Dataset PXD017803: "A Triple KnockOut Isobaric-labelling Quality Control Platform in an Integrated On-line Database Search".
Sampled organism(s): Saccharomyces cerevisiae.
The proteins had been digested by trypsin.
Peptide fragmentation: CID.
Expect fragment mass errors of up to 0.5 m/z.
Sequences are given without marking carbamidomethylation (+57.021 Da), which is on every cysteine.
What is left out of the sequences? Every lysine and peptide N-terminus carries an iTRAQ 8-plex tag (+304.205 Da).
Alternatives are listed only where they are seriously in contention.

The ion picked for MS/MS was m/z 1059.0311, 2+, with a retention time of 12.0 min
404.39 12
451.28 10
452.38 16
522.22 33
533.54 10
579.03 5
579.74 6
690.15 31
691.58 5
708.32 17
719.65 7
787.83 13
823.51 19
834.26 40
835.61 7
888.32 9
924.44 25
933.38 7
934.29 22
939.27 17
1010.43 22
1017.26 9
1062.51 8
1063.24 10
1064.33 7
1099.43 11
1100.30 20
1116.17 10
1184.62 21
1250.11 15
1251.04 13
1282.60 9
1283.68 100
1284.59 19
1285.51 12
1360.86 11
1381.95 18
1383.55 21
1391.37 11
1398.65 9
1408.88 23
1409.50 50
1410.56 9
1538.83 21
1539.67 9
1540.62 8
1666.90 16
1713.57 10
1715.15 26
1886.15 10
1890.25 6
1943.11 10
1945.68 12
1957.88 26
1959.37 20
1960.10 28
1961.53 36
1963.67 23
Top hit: VEGEDVEMTDEGAK
Estimated probability: 99%
Modifications: only the fixed ones
Mass error: +1.0 ppm
Matched intensity: 45%
Bonds covered: 12 of 13
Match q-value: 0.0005
From protein: Cell division control protein 48 (CDC48, P25694)
Protein positions: 727-740
Order taken from the database: G3-E4
Peaks accounted for:
y_1 451.28
y_2 522.22
y_4 708.32
y_5 823.51
y_6 924.44
y_8 1184.62
y_9 1283.68
y_10 1398.65
y_13 1713.57
b_1 404.39
b_2 533.54
b_4 719.65
b_5 834.26
b_6 933.38
b_7 1062.51
b_10 1409.50
b_11 1538.83
b_13 1666.90
y_9 isotope 1284.59
b_10 isotope 1410.56
b_11 isotope 1539.67